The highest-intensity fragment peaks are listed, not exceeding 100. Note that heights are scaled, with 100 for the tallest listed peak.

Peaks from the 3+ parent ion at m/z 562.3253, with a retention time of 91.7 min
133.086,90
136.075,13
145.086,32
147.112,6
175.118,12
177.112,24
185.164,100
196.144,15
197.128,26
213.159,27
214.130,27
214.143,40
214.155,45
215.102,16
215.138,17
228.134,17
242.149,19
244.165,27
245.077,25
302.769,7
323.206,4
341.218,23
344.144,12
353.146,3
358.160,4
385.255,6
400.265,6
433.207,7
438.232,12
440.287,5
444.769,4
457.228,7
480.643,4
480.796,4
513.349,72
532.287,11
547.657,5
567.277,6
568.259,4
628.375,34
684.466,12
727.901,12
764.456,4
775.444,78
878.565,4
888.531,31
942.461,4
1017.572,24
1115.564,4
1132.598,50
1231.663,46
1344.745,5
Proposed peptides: {"LVQIVDEIFDLRPK": 0.99}
PTMs: none; Theoretical neutral mass: 1683.9560 Da; Mass error: -1.1 ppm; Bonds covered: 12 of 13; Precursor neutral mass: 1683.954 Da
Fragment assignments: 185.164 a2+; 775.444 y6+; 513.349 y4+; 1132.598 y9+; 1231.663 y10+; 214.155 int QI-CO; 628.375 y5+; 888.531 y7+; 213.159 b2+; 244.165 y2+; 245.077 int DE; 1017.572 y8+; 341.218 b3+; 242.149 int QI; 228.134 int VQ; 215.102 int VD; 344.144 int VDE; 727.901 y12-H2O++; 532.287 int FDLR; 457.228 int IVDE; 147.112 y1+; 400.265 y3+; 440.287 int VQIV; 1344.745 y11+; 358.160 int DEI; 444.769 y7++; 1115.564 y9-NH3+; 323.206 b3-H2O+

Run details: Protein cleavage by trypsin. The instrument in this experiment was Q Exactive.